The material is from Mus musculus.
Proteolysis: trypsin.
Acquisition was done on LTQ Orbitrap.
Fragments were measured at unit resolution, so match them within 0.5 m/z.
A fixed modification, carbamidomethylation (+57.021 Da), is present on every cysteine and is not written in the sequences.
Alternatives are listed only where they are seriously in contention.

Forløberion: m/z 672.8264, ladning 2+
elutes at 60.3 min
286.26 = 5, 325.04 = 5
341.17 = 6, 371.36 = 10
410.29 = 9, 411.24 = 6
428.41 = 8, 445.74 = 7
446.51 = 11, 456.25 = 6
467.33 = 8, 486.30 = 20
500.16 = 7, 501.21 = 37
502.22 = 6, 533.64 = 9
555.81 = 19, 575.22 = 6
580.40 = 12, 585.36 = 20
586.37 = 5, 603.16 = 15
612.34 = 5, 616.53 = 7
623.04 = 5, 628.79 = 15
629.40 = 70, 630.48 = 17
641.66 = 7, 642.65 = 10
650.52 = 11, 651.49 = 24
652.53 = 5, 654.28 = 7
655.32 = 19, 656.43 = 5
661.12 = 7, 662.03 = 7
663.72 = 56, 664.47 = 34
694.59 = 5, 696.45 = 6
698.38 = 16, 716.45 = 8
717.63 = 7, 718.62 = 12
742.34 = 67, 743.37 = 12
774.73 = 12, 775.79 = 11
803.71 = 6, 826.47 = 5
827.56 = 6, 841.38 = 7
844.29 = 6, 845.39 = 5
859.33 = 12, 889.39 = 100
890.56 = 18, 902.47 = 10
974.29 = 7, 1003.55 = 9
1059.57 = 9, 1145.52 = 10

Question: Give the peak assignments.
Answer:
* 286.26 = b(3)
* 325.04 = b(4)-H2O
* 341.17 = y(2)
* 456.25 = b(5)
* 501.21 = y(3)
* 502.22 = y(3) M+1
* 585.36 = b(6)-H2O
* 586.37 = b(6)-H2O M+1
* 603.16 = b(6)
* 612.34 = y(4)-NH3
* 616.53 = y(10)²⁺
* 629.40 = y(4)
* 630.48 = y(4) M+1
* 663.72 = parent-H2O²⁺
* 698.38 = b(7)-H2O
* 716.45 = b(7)
* 742.34 = y(5)
* 743.37 = y(5) M+1
* 826.47 = b(8)-H2O
* 827.56 = b(8)-NH3
* 844.29 = b(8)
* 889.39 = y(6)
* 890.56 = y(6) M+1
* 1059.57 = y(8)

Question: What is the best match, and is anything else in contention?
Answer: LGDGLFLQCCR[+6.0201]
Confidence: secure
Lower-ranked matches: none found

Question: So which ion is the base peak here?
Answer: The peak at m/z 889.39 belongs to y(6), i.e. the last 6 residues (FLQCCR), charge 1+.